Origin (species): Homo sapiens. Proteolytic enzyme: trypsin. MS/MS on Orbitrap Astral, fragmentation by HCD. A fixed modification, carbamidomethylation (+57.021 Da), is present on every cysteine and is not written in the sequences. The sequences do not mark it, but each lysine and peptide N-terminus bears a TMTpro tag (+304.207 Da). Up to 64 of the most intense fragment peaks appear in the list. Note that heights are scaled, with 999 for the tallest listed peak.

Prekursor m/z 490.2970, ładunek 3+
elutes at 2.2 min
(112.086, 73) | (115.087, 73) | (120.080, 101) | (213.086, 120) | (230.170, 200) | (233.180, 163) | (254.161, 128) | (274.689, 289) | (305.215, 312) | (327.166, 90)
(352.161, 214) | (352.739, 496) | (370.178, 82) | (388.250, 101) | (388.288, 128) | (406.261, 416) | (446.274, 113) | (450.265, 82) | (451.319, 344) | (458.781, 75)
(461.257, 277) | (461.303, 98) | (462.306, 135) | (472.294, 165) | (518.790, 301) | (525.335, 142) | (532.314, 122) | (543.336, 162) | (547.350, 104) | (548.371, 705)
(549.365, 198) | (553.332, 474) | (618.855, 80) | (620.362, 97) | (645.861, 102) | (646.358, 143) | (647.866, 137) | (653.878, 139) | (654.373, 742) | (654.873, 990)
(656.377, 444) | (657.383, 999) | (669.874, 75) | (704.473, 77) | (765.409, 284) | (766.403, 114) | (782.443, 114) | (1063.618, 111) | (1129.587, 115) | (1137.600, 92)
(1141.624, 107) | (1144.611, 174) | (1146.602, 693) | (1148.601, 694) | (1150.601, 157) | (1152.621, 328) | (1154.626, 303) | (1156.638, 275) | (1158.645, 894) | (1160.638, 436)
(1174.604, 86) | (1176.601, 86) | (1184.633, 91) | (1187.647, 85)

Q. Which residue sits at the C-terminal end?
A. Lysine (K).

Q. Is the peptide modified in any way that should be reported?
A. No reportable modification.

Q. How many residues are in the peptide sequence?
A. 7 amino acid residues.

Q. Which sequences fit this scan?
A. TFPDRPK
Chance of being right: 0.98

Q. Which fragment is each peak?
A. 112.086 [imm R-17], 120.080 [imm F], 274.689 [y2^2+], 305.215 [whole tag], 352.739 [y3^2+], 406.261 [b1], 450.265 [y5-17^2+], 451.319 [y1], 458.781 [y5^2+], 461.257 [b5^2+], 525.335 [a2], 532.314 [y6^2+], 548.371 [y2], 553.332 [b2], 704.473 [y3], 765.409 [b4], 1063.618 [y6]